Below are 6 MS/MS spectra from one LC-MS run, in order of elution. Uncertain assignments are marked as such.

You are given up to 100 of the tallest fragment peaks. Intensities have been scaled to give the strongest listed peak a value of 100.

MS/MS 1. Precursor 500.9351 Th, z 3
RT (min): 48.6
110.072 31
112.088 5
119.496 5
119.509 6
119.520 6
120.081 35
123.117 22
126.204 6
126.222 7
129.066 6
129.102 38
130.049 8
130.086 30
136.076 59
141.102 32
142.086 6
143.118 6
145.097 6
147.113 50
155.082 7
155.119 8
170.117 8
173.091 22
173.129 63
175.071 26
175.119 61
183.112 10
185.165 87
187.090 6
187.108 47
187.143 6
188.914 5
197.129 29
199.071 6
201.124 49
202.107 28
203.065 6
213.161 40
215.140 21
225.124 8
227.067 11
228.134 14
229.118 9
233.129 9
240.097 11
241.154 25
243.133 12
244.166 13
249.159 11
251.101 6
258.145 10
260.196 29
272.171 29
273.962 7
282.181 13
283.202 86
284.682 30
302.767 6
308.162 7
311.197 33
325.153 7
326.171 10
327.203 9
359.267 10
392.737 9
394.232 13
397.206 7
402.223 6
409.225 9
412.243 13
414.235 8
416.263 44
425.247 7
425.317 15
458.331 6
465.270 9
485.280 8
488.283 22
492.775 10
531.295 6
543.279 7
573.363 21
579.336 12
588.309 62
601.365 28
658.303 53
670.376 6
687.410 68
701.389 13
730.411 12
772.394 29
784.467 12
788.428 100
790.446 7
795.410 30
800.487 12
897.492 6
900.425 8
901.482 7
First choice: K(+57.02)DIEDLELNVQK
Match confidence: outside chance, 30%
Competing matches: (+57.02)-KDIEDLELNVQK (outside chance, 5%); something else (favoured, 65%)
The peaks do not settle the modification site.
Fragment ions (top candidate): 147.113 = y1 | 488.283 = y4 | 601.365 = y5 | 730.411 = y6 | 414.235 = b3 | 543.279 = b4 | 658.303 = b5 | 900.425 = b7 | 129.102 = y1-H2O | 130.086 = y1-NH3 | 258.145 = y2-NH3 | 397.206 = b3-NH3

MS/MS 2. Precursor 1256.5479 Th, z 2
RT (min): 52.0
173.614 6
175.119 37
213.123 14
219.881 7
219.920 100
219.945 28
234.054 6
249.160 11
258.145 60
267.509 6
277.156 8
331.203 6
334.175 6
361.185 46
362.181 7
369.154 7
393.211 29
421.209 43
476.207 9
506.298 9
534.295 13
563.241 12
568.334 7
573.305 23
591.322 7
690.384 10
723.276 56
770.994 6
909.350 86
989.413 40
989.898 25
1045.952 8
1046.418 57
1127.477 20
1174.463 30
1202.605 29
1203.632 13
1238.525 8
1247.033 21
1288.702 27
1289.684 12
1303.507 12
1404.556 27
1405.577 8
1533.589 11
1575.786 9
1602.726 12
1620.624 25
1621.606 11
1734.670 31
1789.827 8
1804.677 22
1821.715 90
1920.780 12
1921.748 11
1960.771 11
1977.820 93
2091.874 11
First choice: TGVYIGVSNSETEQHWC(+57.02)SDADR with an M+1 precursor
Match confidence: secure, 99%
Molecular formula: C104H155N31O40S; Intensity explained: 73%; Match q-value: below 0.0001; Stretches of unproven order: T1-V3, A20-D21
Fragment ions: 175.119 = y1 | 361.185 = y3 | 476.207 = y4 | 563.241 = y5 | 723.276 = y6 | 909.350 = y7 | 1046.418 = y8 | 1174.463 = y9 | 1303.507 = y10 | 1404.556 = y11 | 1533.589 = y12 | 1620.624 = y13 | 1734.670 = y14 | 1821.715 = y15 | 1920.780 = y16 | 1977.820 = y17 | 989.413 = y17++ | 1045.952 = y18++ | 1127.477 = y19++ | 258.145 = b3 | 421.209 = b4 | 534.295 = b5 | 591.322 = b6 | 690.384 = b7 | 1602.726 = b15 | 1804.677 = y15-NH3 | 1960.771 = y17-NH3 | 573.305 = b6-H2O | 393.211 = a4 | 506.298 = a5 | 1247.033 = precursor-H2O++ | 249.160 = int YI-CO | 277.156 = int YI | 334.175 = int YIG

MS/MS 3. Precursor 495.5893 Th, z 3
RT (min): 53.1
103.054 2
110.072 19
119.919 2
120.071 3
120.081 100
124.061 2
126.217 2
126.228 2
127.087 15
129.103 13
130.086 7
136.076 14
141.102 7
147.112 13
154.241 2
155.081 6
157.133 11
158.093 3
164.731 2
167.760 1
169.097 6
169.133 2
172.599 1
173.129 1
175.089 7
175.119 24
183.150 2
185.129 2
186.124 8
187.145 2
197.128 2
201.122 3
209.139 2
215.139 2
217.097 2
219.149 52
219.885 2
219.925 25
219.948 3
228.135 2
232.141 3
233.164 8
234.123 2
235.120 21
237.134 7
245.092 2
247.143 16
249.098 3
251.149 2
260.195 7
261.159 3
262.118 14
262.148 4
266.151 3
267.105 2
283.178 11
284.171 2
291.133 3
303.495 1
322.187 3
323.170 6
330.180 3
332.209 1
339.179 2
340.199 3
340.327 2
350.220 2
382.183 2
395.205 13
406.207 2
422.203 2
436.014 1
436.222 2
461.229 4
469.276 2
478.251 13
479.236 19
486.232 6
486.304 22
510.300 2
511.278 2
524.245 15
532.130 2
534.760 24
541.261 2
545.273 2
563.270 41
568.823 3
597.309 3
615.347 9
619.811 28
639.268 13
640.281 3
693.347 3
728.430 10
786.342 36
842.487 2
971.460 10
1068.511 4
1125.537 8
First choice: VFLGPK(+57.02)FDEYGR
Match confidence: probable, 90%
Molecular formula: C70H101N17O19; Error: +0.1 ppm; Intensity explained: 56%; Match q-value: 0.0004; Stretches of unproven order: none
Fragment ions: 175.119 = y1 | 232.141 = y2 | 395.205 = y3 | 524.245 = y4 | 639.268 = y5 | 786.342 = y6 | 971.460 = y7 | 486.232 = y7++ | 1068.511 = y8 | 534.760 = y8++ | 1125.537 = y9 | 563.270 = y9++ | 619.811 = y10++ | 693.347 = y11++ | 247.143 = b2 | 158.093 = y1-NH3 | 219.149 = a2 | 127.087 = int GP-CO | 155.081 = int GP | 233.164 = int FL-CO | 261.159 = int FL | 283.178 = int PK(+57.02) | 340.199 = int GPK(+57.02) | 545.273 = int PK(+57.02)FD | 120.081 = imm(F) | 136.076 = imm(Y)

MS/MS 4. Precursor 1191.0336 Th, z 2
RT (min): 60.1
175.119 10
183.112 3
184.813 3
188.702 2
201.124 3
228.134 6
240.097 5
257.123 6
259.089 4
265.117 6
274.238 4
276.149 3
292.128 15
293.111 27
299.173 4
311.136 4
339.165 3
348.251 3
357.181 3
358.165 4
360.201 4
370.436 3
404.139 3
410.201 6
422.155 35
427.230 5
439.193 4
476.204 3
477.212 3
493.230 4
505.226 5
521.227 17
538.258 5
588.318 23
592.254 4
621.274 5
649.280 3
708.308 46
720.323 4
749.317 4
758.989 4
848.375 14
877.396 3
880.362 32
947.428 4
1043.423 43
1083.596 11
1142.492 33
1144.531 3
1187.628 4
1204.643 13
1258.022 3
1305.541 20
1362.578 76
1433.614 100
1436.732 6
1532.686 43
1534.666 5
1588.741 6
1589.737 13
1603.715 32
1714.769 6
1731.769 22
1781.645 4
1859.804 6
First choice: YEEVQQAVAGYVYGDSTC(+57.02)GQR with an M+1 precursor
Match confidence: secure, 99%
Molecular formula: C101H150N28O37S; Intensity explained: 77%; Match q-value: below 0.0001; Stretches of unproven order: Y1-E2, G14-D15, T17-C18, G19-Q20
Fragment ions: 175.119 = y1 | 360.201 = y3 | 621.274 = y5 | 708.308 = y6 | 880.362 = y8 | 1043.423 = y9 | 1142.492 = y10 | 1305.541 = y11 | 1362.578 = y12 | 1433.614 = y13 | 1532.686 = y14 | 1603.715 = y15 | 1731.769 = y16 | 1859.804 = y17 | 293.111 = b2 | 422.155 = b3 | 521.227 = b4 | 649.280 = b5 | 848.375 = b7 | 947.428 = b8 | 1714.769 = y16-NH3 | 404.139 = b3-H2O | 265.117 = a2 | 493.230 = a4 | 228.134 = int VQ | 257.123 = int QQ | 292.128 = int AGY | 299.173 = int QAV | 427.230 = int VQQA

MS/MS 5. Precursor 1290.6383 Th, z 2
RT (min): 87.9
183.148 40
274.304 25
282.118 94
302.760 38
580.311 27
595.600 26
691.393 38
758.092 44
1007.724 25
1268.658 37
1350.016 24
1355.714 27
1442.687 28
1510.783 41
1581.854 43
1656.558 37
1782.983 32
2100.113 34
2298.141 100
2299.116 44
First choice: SGHPTSC(+57.02)ASIAEIMSVLFFQQLR with an M+1 precursor
Match confidence: uncertain, 60%
Competing matches: something else (uncertain, 40%)
Fragment ions: 691.393 = y5 | 1268.658 = y10 | 1510.783 = y12 | 1581.854 = y13 | 2298.141 = y20 | 282.118 = b3

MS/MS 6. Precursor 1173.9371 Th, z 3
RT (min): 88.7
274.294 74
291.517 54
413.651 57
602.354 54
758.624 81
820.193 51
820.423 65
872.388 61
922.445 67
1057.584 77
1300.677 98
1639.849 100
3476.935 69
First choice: GLTTGSLPTFIDIGSNFASPEINEDNIIDQIVK with an M+1 precursor
Match confidence: uncertain, 55%
Competing matches: something else (uncertain, 45%)
Fragment ions: 602.354 = y5 | 1057.584 = y9 | 1300.677 = y11 | 1639.849 = y14 | 820.423 = y14++

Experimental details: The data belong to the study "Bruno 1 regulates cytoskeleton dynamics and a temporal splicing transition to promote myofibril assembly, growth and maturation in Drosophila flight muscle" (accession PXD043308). The sample was taken from Drosophila melanogaster. Sample conditions: material: flight muscle. Digest: trypsin. Measured on Q Exactive HF (HCD).